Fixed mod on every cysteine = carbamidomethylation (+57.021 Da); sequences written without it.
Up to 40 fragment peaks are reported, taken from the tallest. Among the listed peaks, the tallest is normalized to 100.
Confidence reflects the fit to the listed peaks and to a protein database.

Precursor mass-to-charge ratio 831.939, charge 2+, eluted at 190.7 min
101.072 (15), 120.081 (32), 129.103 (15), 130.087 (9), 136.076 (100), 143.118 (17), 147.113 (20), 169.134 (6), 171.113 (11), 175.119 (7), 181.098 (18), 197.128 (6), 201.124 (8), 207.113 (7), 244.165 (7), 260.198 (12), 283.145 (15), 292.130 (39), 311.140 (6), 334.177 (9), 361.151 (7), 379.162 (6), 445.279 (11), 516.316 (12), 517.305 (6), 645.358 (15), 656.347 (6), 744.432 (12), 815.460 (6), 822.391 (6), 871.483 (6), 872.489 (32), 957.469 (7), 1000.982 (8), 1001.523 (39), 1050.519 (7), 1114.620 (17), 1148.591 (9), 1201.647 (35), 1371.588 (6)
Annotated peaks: imm Q at 101.072; y1-H2O+ at 129.103; y1-NH3+ at 130.087; imm Y at 136.076; a2+ at 143.118; y1+ at 147.113; b2+ at 171.113; int(SL) at 201.124; y2+ at 260.198; int(YQ) at 292.130; b3+ at 334.177; int(YQS-H2O) at 361.151; int(YQS) at 379.162; y4+ at 445.279; y5+ at 516.316; y6+ at 645.358; y13-H2O++ at 656.347; y7+ at 744.432; y8+ at 815.460; y9+ at 872.489; y10+ at 1001.523; y11+ at 1114.620; y12+ at 1201.647
Candidate peptides:
#1 GIYQSLEGAVQ(+0.98)AGQLK - very strong
Modified residues: deamidation on Q11
Theoretical neutral mass: 1661.8625 Da
Backbone bonds with an ion: 13 of 15
Organism: Homo sapiens
Residues the ladder does not order: G1-I2, G13-Q14

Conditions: The sample was sourced from Homo sapiens. Conditions of this sample: material: cells; extract: HLA class I bound peptides (immunoprecipitation); fraction: SCX fraction 2. Fragmentation = HCD.